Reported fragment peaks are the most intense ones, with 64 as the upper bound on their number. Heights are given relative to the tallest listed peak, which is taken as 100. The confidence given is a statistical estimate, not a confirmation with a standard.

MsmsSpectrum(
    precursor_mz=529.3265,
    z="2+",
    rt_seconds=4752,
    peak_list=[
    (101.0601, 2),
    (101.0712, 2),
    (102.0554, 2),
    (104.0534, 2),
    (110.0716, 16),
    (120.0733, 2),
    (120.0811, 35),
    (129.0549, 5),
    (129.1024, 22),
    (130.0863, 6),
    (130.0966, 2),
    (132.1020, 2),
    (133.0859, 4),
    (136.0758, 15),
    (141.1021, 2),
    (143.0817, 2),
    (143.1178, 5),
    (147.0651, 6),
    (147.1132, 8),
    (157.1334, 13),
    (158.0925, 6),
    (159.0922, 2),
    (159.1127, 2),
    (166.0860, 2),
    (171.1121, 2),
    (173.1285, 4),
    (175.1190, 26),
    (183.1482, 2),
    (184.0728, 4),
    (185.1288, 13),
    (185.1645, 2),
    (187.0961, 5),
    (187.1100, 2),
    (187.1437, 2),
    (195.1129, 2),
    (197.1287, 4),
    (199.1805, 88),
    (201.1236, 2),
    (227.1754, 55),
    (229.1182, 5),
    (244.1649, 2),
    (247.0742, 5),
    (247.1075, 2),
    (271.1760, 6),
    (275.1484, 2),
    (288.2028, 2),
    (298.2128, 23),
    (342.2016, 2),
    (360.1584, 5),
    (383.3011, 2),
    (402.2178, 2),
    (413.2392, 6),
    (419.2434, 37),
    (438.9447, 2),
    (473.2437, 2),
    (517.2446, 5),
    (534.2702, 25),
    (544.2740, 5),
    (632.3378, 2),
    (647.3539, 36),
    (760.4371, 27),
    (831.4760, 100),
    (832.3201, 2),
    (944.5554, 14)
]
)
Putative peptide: LLALIDMIR (prob. 99%)
Molecular formula: C48H88N12O12S
Explained intensity: 73%
Bonds covered: 8 of 8
Protein: Vesicle-fusing ATPase 2 (Nsf2, P54351)
Residues: 715-723
Organism: Drosophila melanogaster
Precursor neutral mass: 1056.638 Da
Ions assigned:
y7	831.4760
a2	199.1805
b2	227.1754
y3	419.2434
y5	647.3539
y6	760.4371
y1	175.1190
y4	534.2702
b3	298.2128
y8	944.5554
LA-28 internal	157.1334
LA internal	185.1288
y2-17	271.1760
y1-17	158.0925
ALID internal	413.2392
DM internal	247.0742
IDM internal	360.1584
y4-17	517.2446
ID internal	229.1182
ID-28 internal	201.1236
y2	288.2028
LIDM internal	473.2437
imm. M	104.0534
LID internal	342.2016
y3-17	402.2178

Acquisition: Organism of origin: Drosophila melanogaster. Proteins were subjected to digestion with trypsin. Spectra from Q Exactive, fragmentation method HCD.